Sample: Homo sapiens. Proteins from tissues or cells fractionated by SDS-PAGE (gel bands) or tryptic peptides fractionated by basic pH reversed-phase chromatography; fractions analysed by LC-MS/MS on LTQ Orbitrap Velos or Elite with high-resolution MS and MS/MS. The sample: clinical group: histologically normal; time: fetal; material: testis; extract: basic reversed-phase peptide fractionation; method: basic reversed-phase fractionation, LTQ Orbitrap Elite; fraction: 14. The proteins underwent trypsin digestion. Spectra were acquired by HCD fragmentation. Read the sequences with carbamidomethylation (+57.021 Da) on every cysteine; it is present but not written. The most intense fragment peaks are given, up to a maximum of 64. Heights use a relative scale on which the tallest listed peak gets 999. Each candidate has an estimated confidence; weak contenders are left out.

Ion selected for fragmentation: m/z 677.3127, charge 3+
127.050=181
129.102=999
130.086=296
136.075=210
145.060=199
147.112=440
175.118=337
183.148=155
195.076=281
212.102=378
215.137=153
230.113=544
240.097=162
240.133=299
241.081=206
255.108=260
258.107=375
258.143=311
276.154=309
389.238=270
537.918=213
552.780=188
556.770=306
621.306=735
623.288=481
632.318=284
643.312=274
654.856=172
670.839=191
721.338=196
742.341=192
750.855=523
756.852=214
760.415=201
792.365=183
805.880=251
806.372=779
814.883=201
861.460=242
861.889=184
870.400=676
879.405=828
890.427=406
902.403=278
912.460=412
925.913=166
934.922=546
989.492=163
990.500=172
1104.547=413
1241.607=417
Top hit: [+43.0058]-TQEQCVHNETKNELEK
Conf.: almost certain, 99%
Monoisotopic mass: 2028.9171 Da | Precursor error: -0.4 ppm | Intensity explained: 65% | Cleavages seen: 14 of 15 | Protein match: Dynamin-like GTPase OPA1, mitochondrial (OPA1, O60313) | Protein positions: 782-797
Peak annotations: y(1) = 147.112 | y(2) = 276.154 | y(3) = 389.238 | y(5) = 632.318 | y(6) = 760.415 | y(7) = 861.460 | y(8) = 990.500 | y(9) = 1104.547 | y(9)++ = 552.780 | y(10) = 1241.607 | y(10)++ = 621.306 | y(11)++ = 670.839 | y(12)++ = 750.855 | y(13)++ = 814.883 | y(14)++ = 879.405 | b(1) = 145.060 | y(1)-H2O = 129.102 | y(1)-NH3 = 130.086 | y(2)-H2O = 258.143 | y(12)-NH3++ = 742.341 | y(13)-H2O++ = 805.880 | y(13)-NH3++ = 806.372 | y(14)-H2O++ = 870.400 | y(15)-NH3++ = 934.922 | b(2)-H2O = 255.108 | internal QE-CO = 230.113 | internal QE-H2O = 240.097 | internal QE = 258.107